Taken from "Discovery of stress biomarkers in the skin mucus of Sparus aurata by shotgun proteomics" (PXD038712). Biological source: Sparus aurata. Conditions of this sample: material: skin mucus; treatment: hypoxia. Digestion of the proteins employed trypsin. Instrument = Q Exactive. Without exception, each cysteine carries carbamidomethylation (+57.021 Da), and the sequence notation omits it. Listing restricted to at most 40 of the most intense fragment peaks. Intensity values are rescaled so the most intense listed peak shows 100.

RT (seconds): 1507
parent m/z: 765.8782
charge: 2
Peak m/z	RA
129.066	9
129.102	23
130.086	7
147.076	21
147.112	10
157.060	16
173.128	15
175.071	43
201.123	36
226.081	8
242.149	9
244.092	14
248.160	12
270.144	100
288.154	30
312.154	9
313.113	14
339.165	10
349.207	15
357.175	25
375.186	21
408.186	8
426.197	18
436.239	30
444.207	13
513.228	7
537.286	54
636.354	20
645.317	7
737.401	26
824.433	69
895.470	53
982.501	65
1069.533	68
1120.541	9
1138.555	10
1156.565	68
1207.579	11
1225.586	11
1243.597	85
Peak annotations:
147.112,y1
248.160,y2
349.207,y3
436.239,y4
537.286,y5
636.354,y6
737.401,y7
824.433,y8
895.470,y9
982.501,y10
1069.533,y11
1156.565,y12
1243.597,y13
175.071,b2
288.154,b3
375.186,b4
129.102,y1-H2O
130.086,y1-NH3
1138.555,y12-H2O
1225.586,y13-H2O
157.060,b2-H2O
270.144,b3-H2O
357.175,b4-H2O
444.207,b5-H2O
147.076,a2
173.128,internal-SL-CO
201.123,internal-SL
First choice: SSLSSSSASTVTSTTK
ID confidence: high, 99%
Alternative assignments: none
Molecular formula: C60H107N17O29
Mass error: -0.1 ppm
Matched intensity: 88%
Backbone bonds with an ion: 14 of 15
From protein: Keratin, type I cytoskeletal 13-like (LOC115575999, A0A671WEC4)
Species: Sparus aurata
Cleavage: one end was not made by the enzyme